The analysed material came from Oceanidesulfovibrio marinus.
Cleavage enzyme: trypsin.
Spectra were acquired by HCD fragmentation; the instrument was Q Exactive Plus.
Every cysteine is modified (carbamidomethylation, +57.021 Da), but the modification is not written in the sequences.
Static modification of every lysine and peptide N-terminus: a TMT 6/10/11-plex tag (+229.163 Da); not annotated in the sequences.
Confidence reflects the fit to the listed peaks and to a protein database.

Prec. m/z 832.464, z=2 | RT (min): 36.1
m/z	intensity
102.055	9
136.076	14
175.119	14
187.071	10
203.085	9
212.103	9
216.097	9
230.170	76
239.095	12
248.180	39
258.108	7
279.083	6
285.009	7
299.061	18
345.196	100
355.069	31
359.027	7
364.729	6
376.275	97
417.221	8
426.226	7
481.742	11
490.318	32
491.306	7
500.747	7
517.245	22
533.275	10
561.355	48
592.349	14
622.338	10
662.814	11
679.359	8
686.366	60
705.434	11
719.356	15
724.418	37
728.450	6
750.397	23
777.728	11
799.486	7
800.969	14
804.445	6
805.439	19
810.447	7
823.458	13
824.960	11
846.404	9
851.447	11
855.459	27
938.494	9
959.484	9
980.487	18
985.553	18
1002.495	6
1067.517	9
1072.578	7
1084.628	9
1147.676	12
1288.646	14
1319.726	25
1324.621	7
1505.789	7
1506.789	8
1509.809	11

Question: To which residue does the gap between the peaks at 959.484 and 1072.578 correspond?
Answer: Here the gap is 113.094, a match for leucine or isoleucine (L/I) with its residue mass of 113.084.

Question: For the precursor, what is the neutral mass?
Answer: Result 1662.913 Da; calc: (m/z − 1.00728) × 2.

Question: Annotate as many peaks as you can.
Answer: 376.275 y1 +K, 491.306 y2 +D, 592.349 y3 +T, 705.434 y4 +I, 1147.676 y8, 1319.726 y10 +GD, 345.196 b1 +N[+0.9840], 517.245 b3 +GD, 846.404 b6 +TVE, 959.484 b7 +I, 1072.578 b8 +I, 1288.646 b10 +TD, 823.458 parent-H2O 2+, 102.055 immonium E, 230.170 cleaved tag

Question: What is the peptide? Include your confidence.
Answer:
- N[+0.9840]GDTVEIITDK (confidence 0.99)

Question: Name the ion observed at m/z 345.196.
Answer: m/z 345.196 represents b1, namely the first residue (N), charge 1+.

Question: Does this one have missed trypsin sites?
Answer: No site was missed.

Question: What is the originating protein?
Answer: Bifunctional (P)ppGpp synthetase/guanosine-3',5'-bis(Diphosphate) 3'-pyrophosphohydrolase (DQK91_13340, A0A6P1ZEZ1), residues 438 to 448.